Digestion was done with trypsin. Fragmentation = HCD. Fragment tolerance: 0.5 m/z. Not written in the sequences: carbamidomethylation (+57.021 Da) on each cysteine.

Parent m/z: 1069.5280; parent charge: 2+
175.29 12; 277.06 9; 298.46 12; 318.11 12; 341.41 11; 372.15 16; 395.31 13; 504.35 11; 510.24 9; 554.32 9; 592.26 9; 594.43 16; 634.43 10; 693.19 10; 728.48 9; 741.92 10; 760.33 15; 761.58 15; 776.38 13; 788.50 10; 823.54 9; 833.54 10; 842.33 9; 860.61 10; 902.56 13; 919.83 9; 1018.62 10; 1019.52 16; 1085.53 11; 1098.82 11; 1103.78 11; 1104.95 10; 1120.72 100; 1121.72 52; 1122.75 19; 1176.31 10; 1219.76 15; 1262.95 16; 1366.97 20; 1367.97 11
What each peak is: 175.29 is y1 +R; 395.31 is y3 +YG; 594.43 is y6 +AAG; 1120.72 is y12; 1219.76 is y13 +V; 1018.62 is b10; 788.50 is y16-H2O^2; 902.56 is b9-NH3; 1121.72 is y12 iso1
Sequences that fit:
1. GGTLDTNLFVPGGSLDAAGYGR	very likely
PTMs: none | Chemical formula: C93H144N26O32 | Monoisotopic mass: 2137.0440 Da | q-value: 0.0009 | Species: Deinococcus radiodurans | Residues whose order the peaks leave open: G1-F9, P11-D16, A17-G19, Y20-G21